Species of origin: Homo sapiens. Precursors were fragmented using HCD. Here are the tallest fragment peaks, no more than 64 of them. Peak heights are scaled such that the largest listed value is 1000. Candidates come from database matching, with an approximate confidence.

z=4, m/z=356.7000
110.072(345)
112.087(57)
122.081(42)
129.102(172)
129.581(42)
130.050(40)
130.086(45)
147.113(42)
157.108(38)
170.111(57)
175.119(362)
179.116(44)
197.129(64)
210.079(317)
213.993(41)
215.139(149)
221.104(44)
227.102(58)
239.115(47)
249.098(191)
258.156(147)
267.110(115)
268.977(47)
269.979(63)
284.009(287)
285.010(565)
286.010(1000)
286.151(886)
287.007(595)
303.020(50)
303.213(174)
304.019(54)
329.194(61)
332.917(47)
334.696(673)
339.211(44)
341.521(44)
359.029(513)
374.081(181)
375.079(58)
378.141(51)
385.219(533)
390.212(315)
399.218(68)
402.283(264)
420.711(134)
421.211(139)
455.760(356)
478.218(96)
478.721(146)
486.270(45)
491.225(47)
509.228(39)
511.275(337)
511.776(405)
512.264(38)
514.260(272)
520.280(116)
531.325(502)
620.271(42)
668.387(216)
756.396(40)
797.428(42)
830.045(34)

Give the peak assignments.
* 175.119 = y1+
* 303.213 = y2+
* 402.283 = y3+
* 531.325 = y4+
* 668.387 = y5+
* 334.696 = y5++
* 797.428 = y6+
* 399.218 = y6++
* 455.760 = y7++
* 520.280 = y8++
* 286.151 = b2+
* 385.219 = b3+
* 514.260 = b4+
* 756.396 = b6+
* 157.108 = y1-H2O+
* 390.212 = y6-H2O++
* 511.275 = y8-H2O++
* 258.156 = a2+
* 486.270 = a4+
* 239.115 = EH-CO internal
* 249.098 = EH-H2O internal
* 267.110 = EH internal
* 110.072 = H immonium
* 112.087 = R-NH3 immonium
* 511.776 = y8-H2O++ iso1

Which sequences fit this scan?
REVELEHEVKR
Confidence: probable

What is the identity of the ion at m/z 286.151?
m/z 286.151 is due to b2+, that is, the first 2 residues (RE), charge 1+.

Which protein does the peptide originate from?
Rab11 family-interacting protein 4 (RAB11FIP4, Q86YS3), residues 538 to 548.

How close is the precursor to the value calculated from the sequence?
The calculated m/z comes out at 356.6968, for an error of +9.1 ppm.